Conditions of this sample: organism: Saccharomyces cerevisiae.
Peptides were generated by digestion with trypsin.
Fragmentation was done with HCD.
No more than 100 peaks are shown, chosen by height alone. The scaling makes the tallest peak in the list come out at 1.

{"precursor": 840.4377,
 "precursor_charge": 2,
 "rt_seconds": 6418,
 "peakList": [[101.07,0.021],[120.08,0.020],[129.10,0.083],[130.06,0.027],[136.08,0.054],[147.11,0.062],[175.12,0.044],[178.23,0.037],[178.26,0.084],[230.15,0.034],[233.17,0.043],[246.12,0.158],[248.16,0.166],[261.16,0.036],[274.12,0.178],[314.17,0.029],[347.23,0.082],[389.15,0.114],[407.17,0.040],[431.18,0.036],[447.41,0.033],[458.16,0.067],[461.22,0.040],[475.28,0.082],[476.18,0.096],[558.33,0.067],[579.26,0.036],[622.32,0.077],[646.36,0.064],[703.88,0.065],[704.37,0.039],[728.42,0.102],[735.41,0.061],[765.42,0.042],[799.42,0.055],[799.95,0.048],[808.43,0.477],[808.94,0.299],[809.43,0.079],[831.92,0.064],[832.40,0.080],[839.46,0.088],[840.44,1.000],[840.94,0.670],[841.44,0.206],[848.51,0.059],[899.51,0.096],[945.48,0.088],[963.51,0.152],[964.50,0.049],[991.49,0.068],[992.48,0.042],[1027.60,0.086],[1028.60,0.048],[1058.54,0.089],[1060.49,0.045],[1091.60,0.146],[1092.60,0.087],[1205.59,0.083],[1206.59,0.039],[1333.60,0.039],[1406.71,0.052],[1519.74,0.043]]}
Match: SWDSLKDLIM(+15.99)QVTK 99%
PTMs: oxidation on M10; Calculated monoisotopic mass: 1678.8600 Da; Matched intensity: 75%; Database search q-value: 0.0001; Stretches of unproven order: S1-W2
Fragment ions: 840.44 -> p²⁺ | 840.94 -> p²⁺+i | 808.43 -> p-CH4SO²⁺ | 808.94 -> p-CH4SO²⁺+i | 841.44 -> p²⁺+2i | 274.12 -> b2 | 248.16 -> y2 | 246.12 -> a2 | 963.51 -> y8 | 1091.60 -> y9 | 389.15 -> b3 | 476.18 -> b4 | 1058.54 -> b9 | 945.48 -> b8 | 1092.60 -> y9+i | 1205.59 -> b10 | 129.10 -> y1-H2O | 475.28 -> y4 | 347.23 -> y3 | 832.40 -> b7 | 809.43 -> p-CH4SO²⁺+2i | 622.32 -> y5 | 458.16 -> b4-H2O | 703.88 -> y12²⁺ | 646.36 -> y11²⁺ | 831.92 -> p-NH3²⁺ | 147.11 -> y1 | 735.41 -> y6 | 1206.59 -> b10+i | 230.15 -> y2-H2O | 101.07 -> imm. Q